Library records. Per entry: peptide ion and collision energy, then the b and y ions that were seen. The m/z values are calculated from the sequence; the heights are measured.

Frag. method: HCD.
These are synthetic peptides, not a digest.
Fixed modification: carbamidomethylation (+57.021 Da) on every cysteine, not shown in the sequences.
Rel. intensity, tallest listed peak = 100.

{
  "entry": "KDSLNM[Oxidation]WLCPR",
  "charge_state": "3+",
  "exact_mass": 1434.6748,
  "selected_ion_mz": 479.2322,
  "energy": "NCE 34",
  "mz": [136.589, 175.119, 216.605, 244.129, 272.172, 273.147, 279.648, 331.161, 353.165, 432.202, 444.245, 446.205, 545.286, 558.288, 654.297, 705.324, 731.366, 891.403],
  "I": [2, 23, 4, 6, 33, 2, 3, 3, 10, 100, 8, 2, 98, 18, 2, 15, 36, 4],
  "label": ["y2++", "y1", "y3++", "b2", "y2", "y4++", "b5++", "b3", "b6++", "y3", "b4", "b7++", "y4", "b5", "y10++", "b6", "y5", "b7"]
}

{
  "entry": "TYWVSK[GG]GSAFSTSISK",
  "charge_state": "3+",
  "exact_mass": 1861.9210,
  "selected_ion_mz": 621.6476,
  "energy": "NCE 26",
  "mz": [147.113, 234.145, 265.118, 347.229, 385.208, 434.261, 451.198, 512.248, 535.309, 550.266, 613.822, 622.341, 657.338, 706.873, 769.409, 799.912, 840.446, 881.444, 927.478, 984.500, 1094.526],
  "I": [7, 9, 32, 2, 5, 6, 15, 2, 7, 3, 15, 86, 49, 23, 22, 100, 11, 9, 7, 24, 3],
  "label": ["y1", "y2", "b2", "y3", "y7++", "y4", "b3", "b8++", "y5", "b4", "y11++", "y6", "y12++", "y13++", "y7", "y14++", "y8", "y15++", "y9", "y10", "b9"]
}

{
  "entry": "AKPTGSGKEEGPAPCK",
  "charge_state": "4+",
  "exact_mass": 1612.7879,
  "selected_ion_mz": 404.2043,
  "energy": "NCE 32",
  "mz": [147.113, 200.139, 202.602, 238.120, 286.647, 307.143, 387.185, 404.196, 406.192, 475.233, 521.762, 572.286, 608.785, 629.308, 659.309, 887.393, 1015.488],
  "I": [6, 13, 6, 1, 4, 39, 2, 100, 3, 11, 8, 3, 2, 3, 2, 2, 1],
  "label": ["y1", "b2", "y3++", "y4++", "y5++", "y2", "y11+++", "y3", "y12+++", "y4", "b11++", "y5", "y12++", "y6", "y13++", "y8", "y9"]
}

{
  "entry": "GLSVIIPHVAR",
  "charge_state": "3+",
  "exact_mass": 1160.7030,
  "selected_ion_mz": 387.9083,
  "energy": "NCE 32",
  "mz": [171.113, 175.119, 241.645, 246.156, 258.145, 290.172, 345.224, 346.714, 482.283, 579.336, 692.420, 805.504],
  "I": [11, 6, 15, 4, 3, 45, 11, 4, 11, 100, 16, 15],
  "label": ["b2", "y1", "y4++", "y2", "b3", "y5++", "y3", "y6++", "y4", "y5", "y6", "y7"]
}

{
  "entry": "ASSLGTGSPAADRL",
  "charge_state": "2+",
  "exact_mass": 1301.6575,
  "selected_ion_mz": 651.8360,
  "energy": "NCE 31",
  "mz": [159.076, 246.108, 288.203, 359.193, 365.198, 403.230, 416.214, 444.233, 472.743, 474.267, 517.262, 529.285, 545.304, 572.801, 616.318, 642.357, 661.315, 729.389, 786.410, 887.458, 944.480, 1057.564, 1144.596],
  "I": [7, 12, 9, 6, 1, 5, 5, 1, 3, 5, 2, 6, 3, 2, 2, 70, 2, 22, 59, 35, 100, 8, 4],
  "label": ["b2", "b3", "y2", "b4", "y7++", "y3", "b5", "y9++", "y10++", "y4", "b6", "y11++", "y5", "y12++", "y13++", "y6", "b8", "y7", "y8", "y9", "y10", "y11", "y12"]
}

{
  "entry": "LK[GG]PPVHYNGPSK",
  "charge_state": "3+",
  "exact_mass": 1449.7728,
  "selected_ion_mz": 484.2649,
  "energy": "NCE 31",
  "mz": [147.113, 331.198, 356.229, 388.219, 393.735, 401.696, 451.230, 499.756, 502.262, 548.283, 560.799, 649.403, 665.325, 669.352, 802.384, 901.453, 998.505],
  "I": [9, 2, 9, 2, 1, 7, 2, 12, 4, 100, 2, 2, 7, 8, 8, 2, 5],
  "label": ["y1", "y3", "b2", "y4", "b6++", "y7++", "y8++", "y9++", "y5", "y10++", "b9++", "b5", "y6", "y11++", "y7", "y8", "y9"]
}

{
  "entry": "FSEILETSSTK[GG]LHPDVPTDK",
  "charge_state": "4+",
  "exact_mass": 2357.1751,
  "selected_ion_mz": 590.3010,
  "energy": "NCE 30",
  "mz": [147.113, 235.108, 262.140, 363.187, 364.150, 386.198, 460.240, 477.234, 484.588, 511.269, 513.599, 547.281, 559.309, 590.318, 627.990, 632.338, 665.685, 674.336, 682.862, 719.361, 726.378, 769.894, 771.388, 794.404, 820.409, 884.939, 908.447, 941.481, 998.505, 1021.531],
  "I": [7, 12, 4, 2, 11, 7, 19, 12, 2, 2, 1, 3, 11, 100, 3, 9, 1, 4, 16, 5, 28, 32, 27, 2, 39, 22, 9, 14, 5, 4],
  "label": ["y1", "b2", "y2", "y3", "b3", "y7++", "y4", "b4", "y12+++", "y9++", "y13+++", "y14+++", "y5", "b5", "y16+++", "y10++", "y17+++", "y6", "y11++", "b6", "y12++", "y13++", "y7", "b13++", "b7", "y15++", "y8", "y16++", "b17++", "y9"]
}

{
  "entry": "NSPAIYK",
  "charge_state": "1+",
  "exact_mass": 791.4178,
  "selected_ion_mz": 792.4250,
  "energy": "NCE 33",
  "mz": [147.113, 202.082, 299.135, 310.176, 370.172, 423.260, 483.256, 494.297, 591.350, 646.320, 678.382],
  "I": [17, 27, 23, 68, 100, 35, 37, 7, 98, 8, 15],
  "label": ["y1", "b2", "b3", "y2", "b4", "y3", "b5", "y4", "y5", "b6", "y6"]
}